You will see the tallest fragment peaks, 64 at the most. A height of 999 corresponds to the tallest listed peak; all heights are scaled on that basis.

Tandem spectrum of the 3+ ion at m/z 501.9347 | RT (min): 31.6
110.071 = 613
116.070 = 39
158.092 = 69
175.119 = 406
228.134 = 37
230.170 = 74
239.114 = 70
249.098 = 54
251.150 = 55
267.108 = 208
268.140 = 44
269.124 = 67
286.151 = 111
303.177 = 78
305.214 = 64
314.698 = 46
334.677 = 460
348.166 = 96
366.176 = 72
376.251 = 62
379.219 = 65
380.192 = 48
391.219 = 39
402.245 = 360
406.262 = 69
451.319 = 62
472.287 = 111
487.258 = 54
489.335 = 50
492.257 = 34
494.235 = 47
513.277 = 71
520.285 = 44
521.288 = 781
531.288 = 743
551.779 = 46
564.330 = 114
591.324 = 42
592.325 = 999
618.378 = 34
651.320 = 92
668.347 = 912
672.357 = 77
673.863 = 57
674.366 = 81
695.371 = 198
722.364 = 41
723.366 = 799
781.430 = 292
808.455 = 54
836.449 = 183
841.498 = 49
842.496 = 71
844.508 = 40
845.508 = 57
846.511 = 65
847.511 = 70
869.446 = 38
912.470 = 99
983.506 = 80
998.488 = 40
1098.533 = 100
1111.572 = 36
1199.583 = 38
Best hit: [TMTpro]-ESAMLGAHLDR
ID confidence: 95%
Chemical formula: C57[13C]7H107N17[15N]2O20S
Monoisotopic mass: 1502.7836 Da
Mass error: -0.9 ppm
Matched intensity: 64%
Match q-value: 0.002
Source protein: Transmembrane protein 74 (Tmem74, Q8BQU7)
Position in protein: 220-230
Order taken from the database: E1-S2, G6-D10
Fragment assignments: 110.07 (immonium H) | 158.09 (y1-NH3) | 175.12 (y1) | 251.15 (int HL) | 305.21 (tag ion) | 334.68 (y6++) | 366.18 (int HLD) | 391.22 (y7++) | 406.26 (a1) | 492.26 (y9++) | 521.29 (b2) | 564.33 (a3) | 592.33 (b3) | 651.32 (y6-NH3) | 668.35 (y6) | 695.37 (a4) | 723.37 (b4) | 781.43 (y7) | 808.46 (a5) | 836.45 (b5) | 912.47 (y8) | 983.51 (y9)

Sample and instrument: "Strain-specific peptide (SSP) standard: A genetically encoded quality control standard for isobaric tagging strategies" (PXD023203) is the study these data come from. Species sampled: Mus musculus. Proteolysis: trypsin. Measured on Orbitrap Eclipse (HCD).